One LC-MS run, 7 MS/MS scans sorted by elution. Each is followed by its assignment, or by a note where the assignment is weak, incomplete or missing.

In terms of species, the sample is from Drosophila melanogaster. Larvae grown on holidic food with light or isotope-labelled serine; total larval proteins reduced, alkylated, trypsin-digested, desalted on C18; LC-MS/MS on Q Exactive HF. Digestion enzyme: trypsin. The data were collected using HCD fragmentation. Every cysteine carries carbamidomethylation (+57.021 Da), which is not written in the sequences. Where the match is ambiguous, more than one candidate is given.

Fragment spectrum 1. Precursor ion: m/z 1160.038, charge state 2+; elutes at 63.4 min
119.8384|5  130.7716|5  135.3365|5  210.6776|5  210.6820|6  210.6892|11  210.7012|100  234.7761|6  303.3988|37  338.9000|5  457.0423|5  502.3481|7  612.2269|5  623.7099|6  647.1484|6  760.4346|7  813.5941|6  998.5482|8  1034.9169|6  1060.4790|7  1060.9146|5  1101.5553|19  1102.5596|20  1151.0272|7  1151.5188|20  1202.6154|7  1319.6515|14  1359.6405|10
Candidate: QATVGDCNIEEPEDEEKKAR at M+1
Confidence: 55%
Peak assignments: 502.3481 is y(4); 760.4346 is y(6); 1101.5553 is y(9); 1359.6405 is y(11); 1151.0272 is parent-NH3 2+; 1102.5596 is y(9) iso1; 1151.5188 is parent-NH3 2+ iso1

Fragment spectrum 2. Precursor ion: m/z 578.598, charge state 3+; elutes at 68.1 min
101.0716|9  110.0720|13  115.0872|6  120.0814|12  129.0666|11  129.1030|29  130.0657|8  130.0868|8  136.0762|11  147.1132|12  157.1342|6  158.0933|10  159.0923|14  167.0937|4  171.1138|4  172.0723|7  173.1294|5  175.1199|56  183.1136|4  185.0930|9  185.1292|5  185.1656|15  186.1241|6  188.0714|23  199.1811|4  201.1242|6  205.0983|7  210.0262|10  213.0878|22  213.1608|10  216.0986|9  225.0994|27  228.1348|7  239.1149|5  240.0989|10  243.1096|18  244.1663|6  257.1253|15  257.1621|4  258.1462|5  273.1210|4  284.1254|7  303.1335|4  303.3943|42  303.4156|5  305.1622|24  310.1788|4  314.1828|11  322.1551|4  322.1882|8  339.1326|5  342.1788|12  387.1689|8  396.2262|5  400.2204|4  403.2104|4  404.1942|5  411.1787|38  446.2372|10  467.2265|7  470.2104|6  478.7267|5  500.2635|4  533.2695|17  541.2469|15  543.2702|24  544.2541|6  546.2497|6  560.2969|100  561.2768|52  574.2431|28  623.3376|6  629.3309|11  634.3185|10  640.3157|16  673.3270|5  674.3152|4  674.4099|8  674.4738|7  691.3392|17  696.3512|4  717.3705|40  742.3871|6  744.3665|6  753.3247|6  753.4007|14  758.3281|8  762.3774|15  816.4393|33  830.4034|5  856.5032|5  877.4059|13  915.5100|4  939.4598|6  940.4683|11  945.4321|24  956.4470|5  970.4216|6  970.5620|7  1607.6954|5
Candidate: SHWYPSPDAGTSGNQK at M+2
Confidence: 99%
Monoisotopic mass: 1730.7649 Da | Matched intensity: 27% | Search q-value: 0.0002
Peak assignments: 147.1132 is y(1); 446.2372 is y(4); 533.2695 is y(5); 634.3185 is y(6); 691.3392 is y(7); 762.3774 is y(8); 877.4059 is y(9); 225.0994 is b(2); 411.1787 is b(3); 574.2431 is b(4); 758.3281 is b(6); 129.1030 is y(1)-H2O; 130.0868 is y(1)-NH3; 257.1621 is y(2)-H2O; 258.1462 is y(2)-NH3; 673.3270 is y(7)-H2O; 674.3152 is y(7)-NH3; 744.3665 is y(8)-H2O; 956.4470 is y(10)-H2O; 478.7267 is y(10)-H2O 2+; 546.2497 is a(4); 284.1254 is int. PDA; 303.1335 is int. GTSG; 101.0716 is immonium Q; 110.0720 is immonium H; 136.0762 is immonium Y; 159.0923 is immonium W

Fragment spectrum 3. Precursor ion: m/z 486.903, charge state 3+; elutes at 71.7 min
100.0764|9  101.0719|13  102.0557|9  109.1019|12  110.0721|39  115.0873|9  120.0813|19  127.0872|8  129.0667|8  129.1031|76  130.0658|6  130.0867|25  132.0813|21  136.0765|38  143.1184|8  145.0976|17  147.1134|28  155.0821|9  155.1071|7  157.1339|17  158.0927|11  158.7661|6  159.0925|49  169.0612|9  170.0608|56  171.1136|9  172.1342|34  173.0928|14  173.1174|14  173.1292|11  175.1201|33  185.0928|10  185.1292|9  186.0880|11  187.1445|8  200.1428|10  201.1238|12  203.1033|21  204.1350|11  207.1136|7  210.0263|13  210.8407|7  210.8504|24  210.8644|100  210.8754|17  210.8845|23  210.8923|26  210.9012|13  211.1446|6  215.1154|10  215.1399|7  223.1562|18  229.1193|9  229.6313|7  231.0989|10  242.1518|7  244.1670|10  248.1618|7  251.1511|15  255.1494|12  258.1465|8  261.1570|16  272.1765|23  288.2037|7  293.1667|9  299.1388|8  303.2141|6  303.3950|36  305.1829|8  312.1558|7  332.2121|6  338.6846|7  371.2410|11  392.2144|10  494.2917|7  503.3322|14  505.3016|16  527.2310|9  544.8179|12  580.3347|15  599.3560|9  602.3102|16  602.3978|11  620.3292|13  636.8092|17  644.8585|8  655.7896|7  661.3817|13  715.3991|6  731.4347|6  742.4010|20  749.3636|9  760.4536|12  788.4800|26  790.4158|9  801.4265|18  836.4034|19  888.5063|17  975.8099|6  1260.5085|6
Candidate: WIADHSEN[Deamidated]LSGTK
Confidence: 99%
Monoisotopic mass: 1457.6787 Da | Matched intensity: 24% | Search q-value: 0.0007
Peak assignments: 147.1134 is y(1); 248.1618 is y(2); 305.1829 is y(3); 392.2144 is y(4); 505.3016 is y(5); 620.3292 is y(6); 749.3636 is y(7); 836.4034 is y(8); 636.8092 is y(12) 2+; 312.1558 is b(5) 2+; 129.1031 is y(1)-H2O; 130.0867 is y(1)-NH3; 602.3102 is y(6)-H2O; 272.1765 is a(2); 102.0557 is immonium E; 110.0721 is immonium H; 159.0925 is immonium W

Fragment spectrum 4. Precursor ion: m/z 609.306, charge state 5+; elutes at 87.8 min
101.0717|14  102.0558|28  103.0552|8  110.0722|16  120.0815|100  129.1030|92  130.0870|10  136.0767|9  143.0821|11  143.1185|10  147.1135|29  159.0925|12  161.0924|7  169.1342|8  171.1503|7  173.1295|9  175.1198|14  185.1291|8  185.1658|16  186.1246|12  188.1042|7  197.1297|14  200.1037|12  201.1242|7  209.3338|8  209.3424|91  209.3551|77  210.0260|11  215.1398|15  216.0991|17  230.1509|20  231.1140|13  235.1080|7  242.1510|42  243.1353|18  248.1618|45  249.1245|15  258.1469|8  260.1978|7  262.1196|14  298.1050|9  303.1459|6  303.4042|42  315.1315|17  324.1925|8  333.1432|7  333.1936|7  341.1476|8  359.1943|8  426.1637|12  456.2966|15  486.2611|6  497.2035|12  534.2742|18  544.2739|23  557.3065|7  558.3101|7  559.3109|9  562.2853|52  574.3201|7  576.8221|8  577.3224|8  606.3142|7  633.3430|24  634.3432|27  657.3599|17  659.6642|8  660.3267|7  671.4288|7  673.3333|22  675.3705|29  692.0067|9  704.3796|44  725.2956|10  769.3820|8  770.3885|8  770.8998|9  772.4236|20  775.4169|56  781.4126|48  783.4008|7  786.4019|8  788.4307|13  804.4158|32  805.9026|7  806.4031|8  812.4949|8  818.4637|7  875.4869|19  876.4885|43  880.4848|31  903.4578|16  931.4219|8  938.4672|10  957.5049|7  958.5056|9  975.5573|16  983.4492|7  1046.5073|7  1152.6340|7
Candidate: TKTSSGIEFNTAGHSNQESGKVFGSLETK at M+1
Confidence: 85%
Competing matches: TKTSSGIEFN[Deamidated]TAGHSNQESGKVFGSLETK (10%)
The extra dalton could be deamidation or an isotope peak.
Monoisotopic mass: 3040.4738 Da | Matched intensity: 40% | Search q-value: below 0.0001
Peak assignments (best match): 147.1135 is y(1); 248.1618 is y(2); 577.3224 is y(5); 634.3432 is y(6); 781.4126 is y(7); 880.4848 is y(8); 1152.6340 is y(11); 576.8221 is y(11) 2+; 805.9026 is y(15) 2+; 938.4672 is y(18) 2+; 659.6642 is y(19) 3+; 230.1509 is b(2); 562.2853 is b(6); 675.3705 is b(7); 804.4158 is b(8); 129.1030 is y(1)-H2O; 130.0870 is y(1)-NH3; 359.1943 is y(3)-H2O; 559.3109 is y(5)-H2O; 544.2739 is b(6)-H2O; 657.3599 is b(7)-H2O; 786.4019 is b(8)-H2O; 258.1469 is int. SGI; 333.1432 is int. TSSG; 101.0717 is immonium Q; 102.0558 is immonium E; 110.0722 is immonium H; 120.0815 is immonium F; 806.4031 is y(15) 2+ iso1

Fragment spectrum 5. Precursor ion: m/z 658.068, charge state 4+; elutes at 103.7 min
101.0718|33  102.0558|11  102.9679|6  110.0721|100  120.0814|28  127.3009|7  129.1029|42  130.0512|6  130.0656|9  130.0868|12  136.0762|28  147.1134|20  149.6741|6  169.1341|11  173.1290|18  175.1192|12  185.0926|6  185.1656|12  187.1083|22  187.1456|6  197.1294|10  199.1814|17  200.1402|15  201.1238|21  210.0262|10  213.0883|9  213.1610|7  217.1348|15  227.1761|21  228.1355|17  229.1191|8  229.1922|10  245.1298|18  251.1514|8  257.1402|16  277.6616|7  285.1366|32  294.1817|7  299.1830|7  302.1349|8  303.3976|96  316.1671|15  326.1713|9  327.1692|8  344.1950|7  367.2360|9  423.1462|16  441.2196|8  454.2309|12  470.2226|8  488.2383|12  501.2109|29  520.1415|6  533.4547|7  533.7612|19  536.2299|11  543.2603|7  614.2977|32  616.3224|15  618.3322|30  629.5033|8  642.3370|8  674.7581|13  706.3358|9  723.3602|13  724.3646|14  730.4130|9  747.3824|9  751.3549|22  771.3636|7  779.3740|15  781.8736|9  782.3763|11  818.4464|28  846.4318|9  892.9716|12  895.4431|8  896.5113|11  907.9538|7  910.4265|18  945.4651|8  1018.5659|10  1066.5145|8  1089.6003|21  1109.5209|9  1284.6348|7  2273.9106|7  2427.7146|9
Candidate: HFTDIHPFAPVEQAQGFHQM[Oxidation]FK at M+1
Confidence: 90%
Competing matches: HFTDIHPFAPVEQ[Deamidated]AQGFHQM[Oxidation]FK (10%)
The extra dalton could be deamidation or an isotope peak.
Monoisotopic mass: 2627.2380 Da | Matched intensity: 42% | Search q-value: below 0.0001
Peak assignments (best match): 147.1134 is y(1); 294.1817 is y(2); 441.2196 is y(3); 706.3358 is y(5); 910.4265 is y(7); 1109.5209 is y(9); 781.8736 is y(13) 2+; 285.1366 is b(2); 501.2109 is b(4); 614.2977 is b(5); 751.3549 is b(6); 1066.5145 is b(9); 533.7612 is b(9) 2+; 129.1029 is y(1)-H2O; 130.0868 is y(1)-NH3; 642.3370 is y(5)-CH4SO; 846.4318 is y(7)-CH4SO; 257.1402 is a(2); 723.3602 is a(6); 316.1671 is int. PFA; 326.1713 is int. PVE; 454.2309 is int. PVEQ; 101.0718 is immonium Q; 102.0558 is immonium E; 110.0721 is immonium H; 120.0814 is immonium F; 724.3646 is a(6) iso1; 782.3763 is y(13) 2+ iso1

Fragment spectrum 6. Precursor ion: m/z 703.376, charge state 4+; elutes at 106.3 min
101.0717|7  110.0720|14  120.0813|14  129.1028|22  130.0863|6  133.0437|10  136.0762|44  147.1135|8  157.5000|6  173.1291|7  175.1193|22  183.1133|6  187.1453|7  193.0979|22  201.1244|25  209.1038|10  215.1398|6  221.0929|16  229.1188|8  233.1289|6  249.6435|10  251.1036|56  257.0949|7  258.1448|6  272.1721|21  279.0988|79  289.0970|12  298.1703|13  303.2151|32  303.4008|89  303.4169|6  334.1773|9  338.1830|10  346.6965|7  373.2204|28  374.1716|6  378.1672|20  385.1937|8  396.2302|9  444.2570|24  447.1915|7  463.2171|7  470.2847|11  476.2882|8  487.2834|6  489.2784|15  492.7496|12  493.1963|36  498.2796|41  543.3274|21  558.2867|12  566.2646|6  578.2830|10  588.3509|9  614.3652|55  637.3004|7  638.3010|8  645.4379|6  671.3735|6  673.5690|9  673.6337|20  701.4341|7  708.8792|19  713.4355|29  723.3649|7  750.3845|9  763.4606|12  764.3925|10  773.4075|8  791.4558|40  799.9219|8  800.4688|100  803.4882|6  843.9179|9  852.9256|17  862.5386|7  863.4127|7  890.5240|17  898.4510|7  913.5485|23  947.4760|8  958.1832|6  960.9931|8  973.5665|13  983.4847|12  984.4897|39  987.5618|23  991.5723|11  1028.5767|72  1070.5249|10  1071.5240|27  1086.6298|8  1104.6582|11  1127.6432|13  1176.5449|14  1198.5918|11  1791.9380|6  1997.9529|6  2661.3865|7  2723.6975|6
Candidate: RNNLPPVVTLCQGGTDVGQTLVADKR at M+2
Confidence: 65%
Competing matches: RNNLPPVVTLCQ[Deamidated]GGTDVGQTLVADKR at M+1 (25%)
The extra dalton could be deamidation or an isotope peak.
Peak assignments (best match): 175.1193 is y(1); 303.2151 is y(2); 489.2784 is y(4); 588.3509 is y(5); 701.4341 is y(6); 987.5618 is y(9); 1086.6298 is y(10); 708.8792 is y(14) 2+; 852.9256 is y(16) 2+; 385.1937 is b(3); 498.2796 is b(4); 249.6435 is b(4) 2+; 298.1703 is b(5) 2+; 346.6965 is b(6) 2+; 791.4558 is b(7); 396.2302 is b(7) 2+; 890.5240 is b(8); 991.5723 is b(9); 1104.6582 is b(10); 764.3925 is y(15)-NH3 2+; 843.9179 is y(16)-H2O 2+; 338.1830 is b(6)-NH3 2+; 973.5665 is b(9)-H2O; 487.2834 is b(9)-H2O 2+; 470.2847 is a(4); 763.4606 is a(7); 101.0717 is immonium Q; 133.0437 is immonium C(cam)

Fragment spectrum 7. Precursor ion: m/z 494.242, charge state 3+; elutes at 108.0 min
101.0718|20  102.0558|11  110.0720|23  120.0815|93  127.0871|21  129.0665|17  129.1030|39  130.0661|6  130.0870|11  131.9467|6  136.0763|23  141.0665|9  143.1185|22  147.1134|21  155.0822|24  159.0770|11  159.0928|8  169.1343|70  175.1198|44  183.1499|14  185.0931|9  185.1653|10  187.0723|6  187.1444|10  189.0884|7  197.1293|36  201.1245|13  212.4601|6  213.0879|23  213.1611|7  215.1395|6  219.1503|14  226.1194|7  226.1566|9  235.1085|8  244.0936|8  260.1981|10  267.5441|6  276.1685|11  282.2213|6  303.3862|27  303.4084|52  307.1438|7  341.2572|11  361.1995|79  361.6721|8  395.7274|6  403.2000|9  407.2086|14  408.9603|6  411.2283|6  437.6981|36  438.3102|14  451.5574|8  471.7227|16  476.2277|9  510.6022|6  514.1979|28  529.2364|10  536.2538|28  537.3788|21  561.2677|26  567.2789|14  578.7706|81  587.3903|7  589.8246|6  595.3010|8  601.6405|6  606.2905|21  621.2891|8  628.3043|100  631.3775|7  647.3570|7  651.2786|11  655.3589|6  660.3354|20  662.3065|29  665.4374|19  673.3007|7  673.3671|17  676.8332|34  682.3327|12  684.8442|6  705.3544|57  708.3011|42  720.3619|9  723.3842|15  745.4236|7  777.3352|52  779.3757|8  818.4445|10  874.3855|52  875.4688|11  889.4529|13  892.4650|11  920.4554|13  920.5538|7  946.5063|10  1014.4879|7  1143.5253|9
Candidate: AGPVVDVLGDEMTR with a sodium ion in place of a proton (+21.982 Da) (unlocalised)
Confidence: 90%
Peak assignments: 175.1198 is y(1); 276.1685 is y(2); 407.2086 is y(3); 536.2538 is y(4); 651.2786 is y(5); 708.3011 is y(6); 920.4554 is y(8); 529.2364 is y(9) 2+; 578.7706 is y(10) 2+; 628.3043 is y(11) 2+; 676.8332 is y(12) 2+; 451.5574 is y(12) 3+; 129.0665 is b(2); 226.1194 is b(3); 561.2677 is b(6); 660.3354 is b(7); 101.0718 is a(2); 102.0558 is immonium E